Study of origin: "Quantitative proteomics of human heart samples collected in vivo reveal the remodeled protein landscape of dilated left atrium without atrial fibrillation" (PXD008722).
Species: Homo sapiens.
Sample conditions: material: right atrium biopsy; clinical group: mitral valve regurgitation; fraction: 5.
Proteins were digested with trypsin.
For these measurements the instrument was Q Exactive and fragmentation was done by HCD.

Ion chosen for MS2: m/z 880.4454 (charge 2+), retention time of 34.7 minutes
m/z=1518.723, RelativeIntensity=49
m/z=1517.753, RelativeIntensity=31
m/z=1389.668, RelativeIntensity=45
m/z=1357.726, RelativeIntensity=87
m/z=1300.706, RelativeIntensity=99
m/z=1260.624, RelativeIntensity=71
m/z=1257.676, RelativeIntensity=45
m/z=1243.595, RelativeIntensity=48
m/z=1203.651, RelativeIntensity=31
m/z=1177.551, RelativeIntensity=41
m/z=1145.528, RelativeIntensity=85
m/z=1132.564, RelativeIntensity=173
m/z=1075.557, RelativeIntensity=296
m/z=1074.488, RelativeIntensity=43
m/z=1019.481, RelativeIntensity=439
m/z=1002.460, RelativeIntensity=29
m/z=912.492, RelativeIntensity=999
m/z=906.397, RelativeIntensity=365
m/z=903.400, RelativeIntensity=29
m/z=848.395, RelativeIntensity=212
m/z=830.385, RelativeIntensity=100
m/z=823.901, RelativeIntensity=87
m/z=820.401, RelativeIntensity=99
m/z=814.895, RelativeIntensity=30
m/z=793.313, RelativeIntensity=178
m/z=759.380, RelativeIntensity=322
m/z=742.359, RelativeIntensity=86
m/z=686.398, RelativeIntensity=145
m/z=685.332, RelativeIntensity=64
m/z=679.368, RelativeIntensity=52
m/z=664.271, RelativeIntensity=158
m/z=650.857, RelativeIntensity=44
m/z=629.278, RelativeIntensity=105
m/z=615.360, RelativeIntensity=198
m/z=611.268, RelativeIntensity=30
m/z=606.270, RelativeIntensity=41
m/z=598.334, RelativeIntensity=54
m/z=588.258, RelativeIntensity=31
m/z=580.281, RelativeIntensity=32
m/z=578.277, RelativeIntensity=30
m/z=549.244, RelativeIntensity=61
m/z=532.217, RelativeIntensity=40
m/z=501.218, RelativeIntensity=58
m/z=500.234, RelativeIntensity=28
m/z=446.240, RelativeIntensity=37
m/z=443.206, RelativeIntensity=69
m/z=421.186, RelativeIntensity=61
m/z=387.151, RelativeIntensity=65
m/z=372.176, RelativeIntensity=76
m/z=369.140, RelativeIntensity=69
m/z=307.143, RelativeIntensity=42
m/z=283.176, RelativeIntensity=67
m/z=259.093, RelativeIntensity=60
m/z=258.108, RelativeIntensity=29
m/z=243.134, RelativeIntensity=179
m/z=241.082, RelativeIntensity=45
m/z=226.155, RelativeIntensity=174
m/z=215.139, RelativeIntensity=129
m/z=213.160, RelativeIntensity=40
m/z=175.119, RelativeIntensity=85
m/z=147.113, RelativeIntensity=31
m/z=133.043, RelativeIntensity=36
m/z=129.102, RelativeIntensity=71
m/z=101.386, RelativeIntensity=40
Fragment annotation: 175.119: y1 +R, 615.360: y5, 686.398: y6 +A, 912.492: y8 +PE, 1075.557: y9 +Y, 1203.651: y10 +K, 1300.706: y11 +P, 650.857: y11 2+, 1357.726: y12 +G, 679.368: y12 2+, 1517.753: y13 +C[Carbamidomethyl], 759.380: y13 2+, 823.901: y14 2+ +E, 243.134: b2 +IE, 685.332: b6, 848.395: b7 +Y, 1074.488: b9 +PE, 1145.528: b10 +A, 598.334: y5-NH3, 814.895: y14-H2O 2+, 830.385: b7-H2O, 215.139: a2, 820.401: a7, 226.155: internal PK, 283.176: internal GPK, 443.206: internal C[Carbamidomethyl]GPK, 446.240: internal GPKY, 133.043: imm C(cam)
Leading candidate: IEC[Carbamidomethyl]GPKYPEAPPFVR - secure
PTMs: carbamidomethylation on C3 | Chemical formula: C81H122N20O22S | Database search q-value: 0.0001 | Protein match: Ubiquitin-conjugating enzyme E2 variant 1 (UBE2V1, Q13404) | Organism: Homo sapiens | Order taken from the database: P8-E9, P11-V14
Further peaks fit a co-eluting peptide: LEEEQIILEDQNC[Carbamidomethyl]K [z=2] - 147.113: y1, 307.143: y2, 372.176: b3, 421.186: y3, 501.218: b4, 549.244: y4, 629.278: b5, 664.271: y5, 742.359: b6, 793.313: y6, 906.397: y7, 1019.481: y8, 1132.564: y9, 1260.624: y10, 1389.668: y11